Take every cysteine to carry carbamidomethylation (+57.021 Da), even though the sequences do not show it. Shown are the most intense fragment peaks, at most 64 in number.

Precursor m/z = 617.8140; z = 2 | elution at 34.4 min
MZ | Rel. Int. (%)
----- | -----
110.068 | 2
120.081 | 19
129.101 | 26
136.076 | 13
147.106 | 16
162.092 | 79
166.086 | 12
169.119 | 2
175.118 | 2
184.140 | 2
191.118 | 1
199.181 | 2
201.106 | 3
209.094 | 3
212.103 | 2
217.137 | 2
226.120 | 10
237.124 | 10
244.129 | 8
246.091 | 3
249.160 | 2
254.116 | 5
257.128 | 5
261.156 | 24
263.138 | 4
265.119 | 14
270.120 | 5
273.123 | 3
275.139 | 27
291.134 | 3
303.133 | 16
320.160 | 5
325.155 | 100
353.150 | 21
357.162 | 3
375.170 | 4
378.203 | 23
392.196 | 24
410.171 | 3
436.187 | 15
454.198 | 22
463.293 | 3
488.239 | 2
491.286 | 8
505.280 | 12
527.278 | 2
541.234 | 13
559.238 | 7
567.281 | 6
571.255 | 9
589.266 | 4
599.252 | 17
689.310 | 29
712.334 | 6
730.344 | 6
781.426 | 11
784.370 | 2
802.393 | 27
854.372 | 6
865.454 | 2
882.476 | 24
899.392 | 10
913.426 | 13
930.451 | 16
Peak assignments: 136.076: immonium Y, 162.092: a1+, 237.124: YT-CO internal, 244.129: y2-NH3+, 246.091: MN internal, 261.156: y2+, 265.119: YT internal, 325.155: a2+, 353.150: b2+, 375.170: y3-NH3+, 378.203: TYL internal, 392.196: y3+, 436.187: b3-H2O+, 454.198: b3+, 491.286: TYLI internal, 505.280: y4+, 599.252: b4-H2O+, 712.334: b5-H2O+, 730.344: b5+, 781.426: y6+, 865.454: y7-NH3+, 882.476: y7+
Sequence: (+26)-YYTYLIMNK, probability 85%
Calculated monoisotopic mass: 1233.6104 Da
Precursor error: +2.5 ppm
Share of listed intensity explained: 57%
Cleavages seen: 5 of 8
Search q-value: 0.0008
Protein match: Complement C3 (C3, P01024)
Protein's organism: Homo sapiens
Measured neutral mass: 1233.613 Da
Residues whose order the peaks leave open: Y1-Y2, Y4-L5, N8-K9

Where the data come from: Taxonomy: Homo sapiens. Sample details: material: amniotic fluid. The digesting enzyme was trypsin. What were the spectra measured on? Orbitrap Exploris 480.